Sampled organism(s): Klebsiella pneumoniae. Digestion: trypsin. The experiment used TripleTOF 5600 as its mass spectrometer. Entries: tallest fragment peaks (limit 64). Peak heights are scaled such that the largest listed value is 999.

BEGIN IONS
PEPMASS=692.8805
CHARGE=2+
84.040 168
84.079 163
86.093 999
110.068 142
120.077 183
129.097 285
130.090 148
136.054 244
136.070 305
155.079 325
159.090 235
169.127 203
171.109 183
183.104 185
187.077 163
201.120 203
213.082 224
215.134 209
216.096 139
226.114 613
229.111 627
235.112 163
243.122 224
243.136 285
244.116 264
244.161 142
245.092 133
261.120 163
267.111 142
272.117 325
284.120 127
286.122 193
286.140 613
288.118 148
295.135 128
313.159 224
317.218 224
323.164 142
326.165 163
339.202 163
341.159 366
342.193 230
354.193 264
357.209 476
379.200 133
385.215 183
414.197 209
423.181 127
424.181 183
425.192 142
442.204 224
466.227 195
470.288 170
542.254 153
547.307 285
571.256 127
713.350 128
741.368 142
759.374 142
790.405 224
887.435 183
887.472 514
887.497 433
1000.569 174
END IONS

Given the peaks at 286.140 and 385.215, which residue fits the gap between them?
A residue mass of 99.068, that of valine (V), matches the observed gap of 99.075.

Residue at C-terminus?
Lysine [K].

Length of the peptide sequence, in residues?
Length: 13 residues.

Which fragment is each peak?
{"317.218": "y3", "547.307": "y5", "790.405": "y7", "887.472": "y8", "286.140": "b3", "385.215": "b4", "201.120": "a2", "159.090": "immonium W"}

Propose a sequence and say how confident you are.
1. LDGVIPGWTEGLK	99%

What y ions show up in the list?
y3, y5, y7 and y8.

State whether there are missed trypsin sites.
No missed sites.

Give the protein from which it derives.
Peptidyl-prolyl cis-trans isomerase (fkpA, A0AAW8AKP3), residues 196 to 208; it is shared, with other genes numbering 3.

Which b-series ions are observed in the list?
b3 and b4.